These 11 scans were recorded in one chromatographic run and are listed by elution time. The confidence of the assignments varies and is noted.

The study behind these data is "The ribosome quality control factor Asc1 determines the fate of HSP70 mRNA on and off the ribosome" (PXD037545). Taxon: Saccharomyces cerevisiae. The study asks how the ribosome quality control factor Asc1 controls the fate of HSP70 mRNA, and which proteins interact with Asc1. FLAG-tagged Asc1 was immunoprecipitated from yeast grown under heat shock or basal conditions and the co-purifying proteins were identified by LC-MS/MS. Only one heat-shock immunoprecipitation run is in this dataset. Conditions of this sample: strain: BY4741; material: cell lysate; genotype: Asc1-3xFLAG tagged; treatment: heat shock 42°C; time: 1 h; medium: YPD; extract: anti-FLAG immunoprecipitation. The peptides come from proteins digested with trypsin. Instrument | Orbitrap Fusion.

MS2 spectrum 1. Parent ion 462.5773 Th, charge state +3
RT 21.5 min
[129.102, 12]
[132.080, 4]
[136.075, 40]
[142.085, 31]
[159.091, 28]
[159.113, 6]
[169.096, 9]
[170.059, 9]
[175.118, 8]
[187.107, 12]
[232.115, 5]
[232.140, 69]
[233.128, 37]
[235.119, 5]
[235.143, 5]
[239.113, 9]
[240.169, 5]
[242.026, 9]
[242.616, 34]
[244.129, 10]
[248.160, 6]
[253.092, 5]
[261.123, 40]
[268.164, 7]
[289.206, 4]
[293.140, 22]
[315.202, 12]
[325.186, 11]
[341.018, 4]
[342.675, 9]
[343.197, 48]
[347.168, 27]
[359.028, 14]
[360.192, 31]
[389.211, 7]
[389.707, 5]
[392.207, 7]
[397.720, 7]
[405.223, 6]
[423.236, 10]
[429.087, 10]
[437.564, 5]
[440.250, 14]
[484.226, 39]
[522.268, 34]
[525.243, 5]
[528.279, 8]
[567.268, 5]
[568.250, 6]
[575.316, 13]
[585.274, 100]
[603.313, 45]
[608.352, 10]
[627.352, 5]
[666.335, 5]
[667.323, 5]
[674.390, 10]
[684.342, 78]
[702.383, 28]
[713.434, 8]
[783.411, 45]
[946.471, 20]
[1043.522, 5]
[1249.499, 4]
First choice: K(cm)GVPYVVTHDGR (prob. 70%); alternatively none of these (prob. 30%)
Matched peaks:
imm. Y 136.075
a_1 159.113
y_1 175.118
y_2 232.140
int PY-CO 233.128
int TH 239.113
y_4++ 242.616
b_2 244.129
int HD 253.092
int PY 261.123
y_5++ 293.140
a_3 315.202
b_3-H2O 325.186
y_6++ 342.675
b_3 343.197
y_3 347.168
int VPY 360.192
y_7++ 392.207
b_4 440.250
y_4 484.226
y_9++ 522.268
y_5-H2O 567.268
y_5-NH3 568.250
a_5 575.316
y_5 585.274
b_5 603.313
y_6-H2O 666.335
a_6 674.390
y_6 684.342
b_6 702.383
y_7 783.411
y_8 946.471
y_9 1043.522

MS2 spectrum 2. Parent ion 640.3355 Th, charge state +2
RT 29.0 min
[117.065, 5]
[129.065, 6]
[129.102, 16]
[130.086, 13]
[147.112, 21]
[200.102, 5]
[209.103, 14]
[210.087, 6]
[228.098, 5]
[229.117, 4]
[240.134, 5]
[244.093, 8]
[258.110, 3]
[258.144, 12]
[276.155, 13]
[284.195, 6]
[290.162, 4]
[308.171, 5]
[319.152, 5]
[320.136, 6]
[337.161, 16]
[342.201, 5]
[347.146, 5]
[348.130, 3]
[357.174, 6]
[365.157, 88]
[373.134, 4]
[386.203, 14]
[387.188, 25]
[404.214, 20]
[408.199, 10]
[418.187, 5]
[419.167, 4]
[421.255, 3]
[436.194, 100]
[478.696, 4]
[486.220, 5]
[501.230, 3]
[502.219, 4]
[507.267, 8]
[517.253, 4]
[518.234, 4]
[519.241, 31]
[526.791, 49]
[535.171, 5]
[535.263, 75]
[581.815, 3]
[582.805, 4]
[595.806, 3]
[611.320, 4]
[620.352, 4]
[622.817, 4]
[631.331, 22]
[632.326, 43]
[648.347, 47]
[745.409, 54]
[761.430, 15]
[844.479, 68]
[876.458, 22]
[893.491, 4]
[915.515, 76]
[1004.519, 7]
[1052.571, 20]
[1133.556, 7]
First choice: (fo)-AQHAVILDQEK (prob. 85%); alternatively none of these (prob. 15%)
Molecular formula: C55H90N16O19
Order taken from the database: A1-Q2
Matched peaks:
y_1-H2O 129.102
y_1-NH3 130.086
y_1 147.112
a_2 200.102
int HA 209.103
b_2-H2O 210.087
b_2 228.098
int LD 229.117
int DQ 244.093
int QE 258.110
y_2-H2O 258.144
y_2 276.155
int AVI 284.195
int HAV 308.171
a_3 337.161
int ILD 342.201
b_3-H2O 347.146
b_3-NH3 348.130
b_3 365.157
int DQE 373.134
y_3-H2O 386.203
y_3-NH3 387.188
y_3 404.214
a_4 408.199
b_4-H2O 418.187
b_4-NH3 419.167
int HAVI 421.255
b_4 436.194
int LDQE 486.220
y_4-H2O 501.230
y_4-NH3 502.219
a_5 507.267
b_5-H2O 517.253
b_5-NH3 518.234
y_4 519.241
y_9++ 526.791
b_5 535.263
y_10-H2O++ 581.815
a_6 620.352
prec-H2O++ 631.331
y_5 632.326
b_6 648.347
y_6 745.409
b_7 761.430
y_7 844.479
b_8 876.458
y_8 915.515
b_9 1004.519
y_9 1052.571
b_10 1133.556

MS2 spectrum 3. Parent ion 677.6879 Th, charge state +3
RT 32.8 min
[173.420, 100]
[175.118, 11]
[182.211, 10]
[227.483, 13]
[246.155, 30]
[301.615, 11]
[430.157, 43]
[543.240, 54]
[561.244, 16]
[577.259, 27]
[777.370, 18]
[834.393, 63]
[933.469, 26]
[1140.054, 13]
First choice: QEGAANKTVVVVGTVTDDAR picked at isotope +1 (prob. 90%)
Molecular formula: C84H144N26O32
Taxon: Saccharomyces cerevisiae
Order taken from the database: Q1-V11, T14-V15, T16-D18
Matched peaks:
y_1 175.118
y_2 246.155
y_5 577.259
y_7 777.370
y_8 834.393
y_9 933.469

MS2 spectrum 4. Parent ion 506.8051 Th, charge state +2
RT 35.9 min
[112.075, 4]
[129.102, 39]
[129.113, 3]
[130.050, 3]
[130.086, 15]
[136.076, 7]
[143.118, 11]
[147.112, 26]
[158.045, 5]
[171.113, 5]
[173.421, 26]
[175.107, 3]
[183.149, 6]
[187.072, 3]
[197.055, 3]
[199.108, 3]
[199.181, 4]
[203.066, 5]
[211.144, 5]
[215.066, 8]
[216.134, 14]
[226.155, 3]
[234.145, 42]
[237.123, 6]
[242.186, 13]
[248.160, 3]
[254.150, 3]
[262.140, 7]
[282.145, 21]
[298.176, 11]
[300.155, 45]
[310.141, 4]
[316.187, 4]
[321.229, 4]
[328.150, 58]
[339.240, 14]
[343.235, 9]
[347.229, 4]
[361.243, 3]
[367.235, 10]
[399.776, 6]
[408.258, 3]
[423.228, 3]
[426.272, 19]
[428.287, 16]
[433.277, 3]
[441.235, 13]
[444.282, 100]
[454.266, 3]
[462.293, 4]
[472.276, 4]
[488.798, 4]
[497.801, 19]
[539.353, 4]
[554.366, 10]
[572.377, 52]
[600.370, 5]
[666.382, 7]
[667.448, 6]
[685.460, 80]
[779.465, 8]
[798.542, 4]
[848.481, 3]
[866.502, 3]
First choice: (fo)-EGIIKPISK (prob. 90%)
Molecular formula: C46H81N11O14
Order taken from the database: none
Matched peaks:
y_1-H2O 129.102
a_1 130.050
y_1-NH3 130.086
int GI-CO 143.118
y_1 147.112
b_1 158.045
int GI 171.113
int PI-CO 183.149
a_2 187.072
b_2-H2O 197.055
int PI 211.144
b_2 215.066
y_2-H2O 216.134
int KP 226.155
y_2 234.145
int IK 242.186
int PIS 298.176
a_3 300.155
b_3-H2O 310.141
b_3 328.150
int IKP 339.240
y_6++ 343.235
y_3 347.229
y_7++ 399.776
b_4-H2O 423.228
y_4-H2O 426.272
y_8++ 428.287
b_4 441.235
y_4 444.282
prec-H2O++ 497.801
y_5-H2O 554.366
y_5 572.377
b_6 666.382
y_6-H2O 667.448
y_6 685.460
b_7 779.465
y_7 798.542
b_8-H2O 848.481
b_8 866.502

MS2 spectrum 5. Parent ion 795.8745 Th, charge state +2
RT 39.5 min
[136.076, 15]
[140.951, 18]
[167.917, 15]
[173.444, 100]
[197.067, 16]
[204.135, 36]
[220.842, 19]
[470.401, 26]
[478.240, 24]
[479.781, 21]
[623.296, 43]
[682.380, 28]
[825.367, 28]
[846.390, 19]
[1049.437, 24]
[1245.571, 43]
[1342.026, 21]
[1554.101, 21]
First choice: FPTPVSHN(deam)DDLYGK (prob. 65%); alternatively none of these (prob. 35%)
Matched peaks:
imm. Y 136.076
y_2 204.135
y_11++ 623.296
y_7 825.367
y_9 1049.437
y_11 1245.571

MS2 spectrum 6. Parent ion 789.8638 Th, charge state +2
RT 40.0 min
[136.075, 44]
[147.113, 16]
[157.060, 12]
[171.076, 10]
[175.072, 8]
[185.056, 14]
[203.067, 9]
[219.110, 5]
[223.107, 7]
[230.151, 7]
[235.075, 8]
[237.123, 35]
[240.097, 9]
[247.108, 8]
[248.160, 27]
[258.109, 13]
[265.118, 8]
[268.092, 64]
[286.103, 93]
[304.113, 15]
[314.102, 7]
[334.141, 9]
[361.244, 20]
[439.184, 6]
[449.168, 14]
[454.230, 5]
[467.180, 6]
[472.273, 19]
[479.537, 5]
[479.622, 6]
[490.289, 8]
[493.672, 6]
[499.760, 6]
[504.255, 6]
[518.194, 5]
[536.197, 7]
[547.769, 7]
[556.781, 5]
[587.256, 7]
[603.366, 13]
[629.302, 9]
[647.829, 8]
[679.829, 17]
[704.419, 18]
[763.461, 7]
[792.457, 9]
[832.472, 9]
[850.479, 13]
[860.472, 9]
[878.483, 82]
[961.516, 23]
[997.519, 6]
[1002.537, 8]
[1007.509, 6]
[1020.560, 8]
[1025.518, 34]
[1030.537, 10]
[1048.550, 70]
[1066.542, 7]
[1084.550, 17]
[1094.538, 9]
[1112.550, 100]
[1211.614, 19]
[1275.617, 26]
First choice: DSTYSM(ox)SSTLT(fo)LTK (prob. 90%)
Molecular formula: C65H107N15O28S
Order taken from the database: D1-S2
Matched peaks:
imm. Y 136.075
y_1 147.113
a_2 175.072
b_2-H2O 185.056
b_2 203.067
y_2-H2O 230.151
int SM(ox) 235.075
int TY-CO 237.123
int TY-H2O 247.108
y_2 248.160
int TY 265.118
b_3-H2O 286.103
b_3 304.113
y_3 361.244
a_4 439.184
b_4-H2O 449.168
b_4 467.180
y_4-H2O 472.273
y_4 490.289
y_9-H2O++ 504.255
b_5-H2O 536.197
y_10-H2O++ 547.769
y_10++ 556.781
y_5 603.366
y_11-H2O++ 629.302
y_12-H2O++ 679.829
y_6 704.419
y_8-H2O 860.472
y_8 878.483
y_9-CH4SO 961.516
y_9-H2O 1007.509
y_9 1025.518
y_10-CH4SO 1048.550
y_10-H2O 1094.538
y_10 1112.550
y_11-CH4SO 1211.614
y_11 1275.617

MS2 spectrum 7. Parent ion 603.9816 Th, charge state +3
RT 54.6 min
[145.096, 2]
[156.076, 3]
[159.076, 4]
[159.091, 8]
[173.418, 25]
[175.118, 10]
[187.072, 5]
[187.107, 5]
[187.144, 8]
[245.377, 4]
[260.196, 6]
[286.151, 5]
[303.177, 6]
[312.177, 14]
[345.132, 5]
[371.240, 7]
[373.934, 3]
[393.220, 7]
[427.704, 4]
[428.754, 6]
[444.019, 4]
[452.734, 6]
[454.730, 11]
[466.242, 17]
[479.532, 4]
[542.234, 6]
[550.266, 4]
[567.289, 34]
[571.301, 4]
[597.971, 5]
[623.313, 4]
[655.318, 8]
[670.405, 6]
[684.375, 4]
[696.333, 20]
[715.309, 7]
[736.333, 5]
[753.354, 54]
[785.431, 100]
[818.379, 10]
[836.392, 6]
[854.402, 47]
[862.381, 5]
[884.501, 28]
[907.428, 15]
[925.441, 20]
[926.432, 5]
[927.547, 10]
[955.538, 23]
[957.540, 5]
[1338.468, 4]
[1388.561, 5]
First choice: TLRLWDVATGETYQR picked at isotope +1 (prob. 99%)
Molecular formula: C80H125N23O25
Taxon: Saccharomyces cerevisiae
Order taken from the database: T1-R3, L4-W5
Matched peaks:
int TG 159.076
imm. W 159.091
y_1 175.118
int GE 187.072
a_2 187.144
y_2-NH3 286.151
y_2 303.177
b_3 371.240
b_6++ 393.220
y_7++ 427.704
y_3 466.242
y_4-NH3 550.266
y_4 567.289
int RLWD 571.301
prec-NH3+++ 597.971
b_5 670.405
y_5 696.333
y_6-NH3 736.333
y_6 753.354
b_6 785.431
y_7-H2O 836.392
y_7 854.402
b_7 884.501
y_8-H2O 907.428
y_8 925.441
a_8 927.547
b_8 955.538

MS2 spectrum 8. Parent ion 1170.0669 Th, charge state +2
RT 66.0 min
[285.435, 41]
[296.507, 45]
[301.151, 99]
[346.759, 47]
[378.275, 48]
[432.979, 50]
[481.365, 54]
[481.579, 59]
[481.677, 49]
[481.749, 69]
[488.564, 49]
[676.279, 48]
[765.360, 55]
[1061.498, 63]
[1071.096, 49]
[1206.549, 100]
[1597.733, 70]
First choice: TAQLSLQDYLNQQANNQFN(deam)K (prob. 25%); alternatively TAQLSLQDYLNQQANN(deam)QFNK (prob. 25%); alternatively TAQLSLQDYLNQQAN(deam)NQFNK (prob. 10%); alternatively none of these (prob. 40%)
The site of the modification is ambiguous.
Matched peaks (best match):
b_3 301.151
y_6 765.360
y_10 1206.549
y_13 1597.733

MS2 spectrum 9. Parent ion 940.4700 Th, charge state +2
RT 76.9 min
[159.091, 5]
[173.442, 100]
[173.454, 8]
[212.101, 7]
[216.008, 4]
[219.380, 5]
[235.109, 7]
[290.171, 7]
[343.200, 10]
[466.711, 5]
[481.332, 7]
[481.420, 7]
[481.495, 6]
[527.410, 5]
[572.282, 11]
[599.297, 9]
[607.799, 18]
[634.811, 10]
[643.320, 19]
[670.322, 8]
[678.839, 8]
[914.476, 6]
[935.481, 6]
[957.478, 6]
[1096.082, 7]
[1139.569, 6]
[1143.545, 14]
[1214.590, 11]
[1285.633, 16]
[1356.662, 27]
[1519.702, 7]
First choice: YGITHGLTNWAAAYATGL (prob. 90%)
Molecular formula: C87H126N22O25
Taxon: Saccharomyces cerevisiae
Order taken from the database: Y1-H5, G6-N9, Y14-A15, T16-L18
Matched peaks:
imm. W 159.091
int AY 235.109
y_3 290.171
y_4-H2O 343.200
b_5 572.282
b_11-NH3++ 599.297
b_11++ 607.799
b_12-NH3++ 634.811
b_12++ 643.320
b_13-NH3++ 670.322
b_13++ 678.839
b_9 957.478
b_10 1143.545
b_11 1214.590
b_12 1285.633
b_13 1356.662

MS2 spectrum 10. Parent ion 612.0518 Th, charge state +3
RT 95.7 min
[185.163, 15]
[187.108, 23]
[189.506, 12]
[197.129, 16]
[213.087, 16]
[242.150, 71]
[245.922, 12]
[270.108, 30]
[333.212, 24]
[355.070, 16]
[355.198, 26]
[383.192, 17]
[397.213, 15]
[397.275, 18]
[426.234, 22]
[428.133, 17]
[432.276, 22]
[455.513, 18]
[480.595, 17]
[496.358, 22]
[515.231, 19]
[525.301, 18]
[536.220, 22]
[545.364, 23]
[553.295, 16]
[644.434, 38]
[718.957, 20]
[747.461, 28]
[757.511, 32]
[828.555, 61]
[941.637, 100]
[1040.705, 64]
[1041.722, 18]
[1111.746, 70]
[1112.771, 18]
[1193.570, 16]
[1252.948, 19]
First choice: GAIVGPDLAVLALVIVK(cm)K (prob. 65%); alternatively GAIVGPDLAVLALVIVKK(cm) (prob. 5%); alternatively none of these (prob. 30%)
The site of the modification is ambiguous.
Matched peaks (best match):
int PD 213.087
b_3 242.150
int GPD 270.108
y_2 333.212
int GPDL 383.192
y_3 432.276
y_4 545.364
y_5 644.434
y_13++ 718.957
y_14++ 747.461
y_6 757.511
y_7 828.555
y_8 941.637
y_9 1040.705
y_10 1111.746

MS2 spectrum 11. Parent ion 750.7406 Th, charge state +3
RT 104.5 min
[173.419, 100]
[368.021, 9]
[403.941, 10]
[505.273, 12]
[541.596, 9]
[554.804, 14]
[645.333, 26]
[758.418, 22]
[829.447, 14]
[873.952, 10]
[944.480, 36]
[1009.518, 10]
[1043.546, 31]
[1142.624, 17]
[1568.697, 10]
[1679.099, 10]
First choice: VLTDQNPIQVVVDAITNTGPR (prob. 90%)
Molecular formula: C97H164N28O33
Taxon: Saccharomyces cerevisiae
Order taken from the database: V1-Q9, T16-R21
Matched peaks:
y_6 645.333
y_7 758.418
y_8 829.447
y_9 944.480
b_9 1009.518
y_10 1043.546
y_11 1142.624